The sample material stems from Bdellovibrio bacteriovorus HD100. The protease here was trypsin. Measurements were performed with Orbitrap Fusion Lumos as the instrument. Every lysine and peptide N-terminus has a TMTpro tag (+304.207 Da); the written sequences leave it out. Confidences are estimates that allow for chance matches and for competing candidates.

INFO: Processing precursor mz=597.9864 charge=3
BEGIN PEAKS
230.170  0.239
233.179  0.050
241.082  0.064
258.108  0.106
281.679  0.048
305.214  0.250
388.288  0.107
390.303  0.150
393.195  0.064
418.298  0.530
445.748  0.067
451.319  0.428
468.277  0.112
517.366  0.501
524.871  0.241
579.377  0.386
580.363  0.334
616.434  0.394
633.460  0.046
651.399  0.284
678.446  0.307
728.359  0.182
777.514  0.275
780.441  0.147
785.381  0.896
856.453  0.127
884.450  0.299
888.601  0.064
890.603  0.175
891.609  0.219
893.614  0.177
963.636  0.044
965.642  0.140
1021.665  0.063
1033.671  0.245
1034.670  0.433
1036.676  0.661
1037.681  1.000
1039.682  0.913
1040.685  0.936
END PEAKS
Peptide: YEMGVQEAEK
Certainty: 99%
PTMs: only the fixed ones | Molecular formula: C66[13C]14H128N14[15N]4O25S | Calculated mass: 1790.9370 Da | Share of listed intensity explained: 27% | Bond coverage: 8 of 9 | From protein: peptidylprolyl isomerase (ppiD, Q6MRQ5) | Organism: Bdellovibrio bacteriovorus | Neutral mass: 1790.937 Da | Stretches of unproven order: E2-M3
Fragment ions: 281.679: y2-H2O²⁺, 305.214: whole tag, 445.748: y5-H2O²⁺, 451.319: y1, 468.277: b1, 580.363: y2, 651.399: y3, 728.359: b3, 780.441: y4, 785.381: b4, 856.453: a5, 884.450: b5